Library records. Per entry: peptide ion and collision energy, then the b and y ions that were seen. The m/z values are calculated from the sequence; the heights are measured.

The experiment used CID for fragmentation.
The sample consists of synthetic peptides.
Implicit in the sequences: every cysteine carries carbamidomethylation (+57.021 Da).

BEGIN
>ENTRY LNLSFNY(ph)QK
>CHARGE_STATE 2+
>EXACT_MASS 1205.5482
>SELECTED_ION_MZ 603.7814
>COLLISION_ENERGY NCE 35
1. [228.134, 34] (b2)
2. [275.171, 4] (y2)
3. [316.626, 2] (y4^2)
4. [341.218, 11] (b3)
5. [390.160, 6] (y5^2)
6. [428.250, 10] (b4)
7. [433.676, 1] (y6^2)
8. [490.218, 65] (y7^2)
9. [518.201, 15] (y3)
10. [547.239, 42] (y8^2)
11. [575.319, 67] (b5)
12. [632.244, 34] (y4)
13. [689.362, 3] (b6)
14. [779.312, 54] (y5)
15. [866.344, 88] (y6)
16. [932.391, 5] (b7)
17. [979.428, 100] (y7)
18. [1060.450, 6] (b8)
19. [1093.471, 3] (y8)
END

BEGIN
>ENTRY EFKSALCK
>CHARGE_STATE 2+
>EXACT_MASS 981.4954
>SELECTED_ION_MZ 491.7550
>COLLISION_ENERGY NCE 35
1. [147.113, 3] (y1)
2. [277.118, 3] (b2)
3. [289.652, 3] (y5^2)
4. [307.143, 19] (y2)
5. [353.699, 18] (y6^2)
6. [405.213, 2] (b3)
7. [418.702, 3] (b7^2)
8. [420.228, 9] (y3)
9. [427.234, 100] (y7^2)
10. [563.282, 2] (b5)
11. [578.297, 62] (y5)
12. [676.366, 3] (b6)
13. [706.392, 23] (y6)
14. [836.397, 8] (b7)
END

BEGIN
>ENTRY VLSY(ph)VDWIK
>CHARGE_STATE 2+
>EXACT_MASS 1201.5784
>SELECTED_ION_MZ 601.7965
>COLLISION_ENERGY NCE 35
1. [213.160, 13] (b2)
2. [260.197, 2] (y2)
3. [300.192, 2] (b3)
4. [446.276, 4] (y3)
5. [495.720, 19] (y7^2)
6. [543.221, 3] (b4)
7. [552.262, 19] (y8^2)
8. [561.303, 5] (y4)
9. [642.290, 2] (b5)
10. [660.372, 6] (y5)
11. [757.317, 3] (b6)
12. [903.401, 7] (y6)
13. [943.396, 3] (b7)
14. [990.433, 100] (y7)
15. [1056.480, 5] (b8)
16. [1103.517, 2] (y8)
END

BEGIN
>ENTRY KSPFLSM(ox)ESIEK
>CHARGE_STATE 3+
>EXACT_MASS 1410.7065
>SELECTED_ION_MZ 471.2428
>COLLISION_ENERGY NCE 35
1. [147.113, 7] (y1)
2. [216.134, 4] (b2)
3. [276.155, 9] (y2)
4. [287.173, 9] (b5^2)
5. [303.161, 2] (y5^2)
6. [313.187, 2] (b3)
7. [330.689, 23] (b6^2)
8. [376.678, 35] (y6^2)
9. [389.239, 10] (y3)
10. [404.207, 24] (b7^2)
11. [420.194, 100] (y7^2)
12. [460.255, 58] (b4)
13. [476.271, 9] (y4)
14. [512.244, 9] (b9^2)
15. [550.271, 6] (y9^2)
16. [568.786, 5] (b10^2)
17. [573.340, 65] (b5)
18. [598.797, 17] (y10^2)
19. [605.314, 88] (y5)
20. [633.308, 53] (b11^2)
21. [642.313, 13] (y11^2)
22. [660.372, 16] (b6)
23. [752.349, 30] (y6)
24. [807.407, 2] (b7)
25. [839.382, 24] (y7)
END

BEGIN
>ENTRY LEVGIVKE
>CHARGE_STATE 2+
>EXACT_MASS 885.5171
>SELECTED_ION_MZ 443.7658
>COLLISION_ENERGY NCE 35
1. [148.060, 9] (y1)
2. [243.134, 67] (b2)
3. [244.658, 7] (y4^2)
4. [276.155, 11] (y2)
5. [322.703, 4] (y6^2)
6. [342.202, 16] (b3)
7. [370.239, 4] (b7^2)
8. [375.224, 15] (y3)
9. [387.224, 7] (y7^2)
10. [399.224, 4] (b4)
11. [488.308, 4] (y4)
12. [512.308, 11] (b5)
13. [545.329, 39] (y5)
14. [611.376, 19] (b6)
15. [644.398, 100] (y6)
16. [739.471, 19] (b7)
17. [773.440, 5] (y7)
END

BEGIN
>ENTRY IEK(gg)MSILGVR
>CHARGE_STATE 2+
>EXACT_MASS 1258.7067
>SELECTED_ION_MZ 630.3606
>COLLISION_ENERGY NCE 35
1. [243.134, 5] (b2)
2. [274.187, 3] (y2)
3. [331.209, 27] (y3)
4. [444.293, 33] (y4)
5. [485.272, 37] (b3)
6. [509.297, 100] (y8^2)
7. [557.377, 14] (y5)
8. [573.819, 39] (y9^2)
9. [616.312, 17] (b4)
10. [644.409, 53] (y6)
11. [703.344, 5] (b5)
12. [775.449, 71] (y7)
13. [816.428, 11] (b6)
14. [929.512, 15] (b7)
15. [986.534, 3] (b8)
16. [1017.587, 22] (y8)
17. [1085.602, 10] (b9)
18. [1146.630, 1] (y9)
END

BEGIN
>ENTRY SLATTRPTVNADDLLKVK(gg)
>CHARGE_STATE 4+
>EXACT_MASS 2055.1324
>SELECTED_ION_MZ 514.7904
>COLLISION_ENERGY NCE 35
1. [201.123, 8] (b2)
2. [261.156, 2] (y1)
3. [272.160, 2] (b3)
4. [357.747, 2] (y5^2)
5. [360.224, 2] (y2)
6. [373.208, 1] (b4)
7. [415.261, 1] (y6^2)
8. [443.917, 2] (y11^3)
9. [476.268, 1] (y12^3)
10. [488.319, 6] (y3)
11. [528.302, 2] (y13^3)
12. [556.807, 1] (b11^2)
13. [561.984, 6] (y14^3)
14. [565.314, 1] (y9^2)
15. [595.667, 18] (y15^3)
16. [601.403, 9] (y4)
17. [614.320, 4] (b12^2)
18. [619.346, 100] (y16^3)
19. [657.041, 2] (y17^3)
20. [671.833, 5] (b13^2)
21. [713.899, 2] (y12^2)
22. [714.487, 3] (y5)
23. [728.376, 1] (b14^2)
END